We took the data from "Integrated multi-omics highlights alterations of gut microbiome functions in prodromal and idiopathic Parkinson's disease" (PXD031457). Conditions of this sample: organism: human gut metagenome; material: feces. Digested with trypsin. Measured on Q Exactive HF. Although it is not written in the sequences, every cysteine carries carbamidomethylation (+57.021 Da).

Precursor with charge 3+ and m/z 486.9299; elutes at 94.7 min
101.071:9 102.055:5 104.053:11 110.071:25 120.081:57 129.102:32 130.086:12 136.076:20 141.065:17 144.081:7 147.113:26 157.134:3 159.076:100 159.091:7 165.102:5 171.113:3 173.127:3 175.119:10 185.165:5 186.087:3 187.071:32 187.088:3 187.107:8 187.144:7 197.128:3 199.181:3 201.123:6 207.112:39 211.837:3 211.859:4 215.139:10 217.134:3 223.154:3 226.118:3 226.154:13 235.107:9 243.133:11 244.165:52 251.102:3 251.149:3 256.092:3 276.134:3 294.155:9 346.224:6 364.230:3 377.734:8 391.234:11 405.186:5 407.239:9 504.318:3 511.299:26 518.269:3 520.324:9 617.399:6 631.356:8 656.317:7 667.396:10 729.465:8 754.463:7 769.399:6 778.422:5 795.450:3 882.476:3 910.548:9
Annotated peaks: y(1) +K (147.113), y(2) +P (244.165), y(3) +F (391.234), y(4) +L (504.318), y(5) +I (617.399), y(6) +H (754.463), y(6)^2 (377.734), y(8) +GV (910.548), b(2) +DA (187.071), y(1)-H2O (129.102), y(1)-NH3 (130.086), y(2)-H2O (226.154), y(9)-NH3^2 (511.299), b(3)-H2O (256.092), a(2) (159.076), QG internal (186.087), SF-CO internal (207.112), HI-CO internal (223.154), SF internal (235.107), HI internal (251.149), FQ internal (276.134), GVH internal (294.155), GVHI internal (407.239), imm(Q) (101.071), imm(H) (110.071), imm(F) (120.081)
Putative IDs: {"DASFQGVHILFPK": "99%"}
Formula: C69H103N17O18
Calculated monoisotopic mass: 1457.7667 Da
Cleavages seen: 8 of 12
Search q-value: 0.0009
Measured neutral mass: 1457.768 Da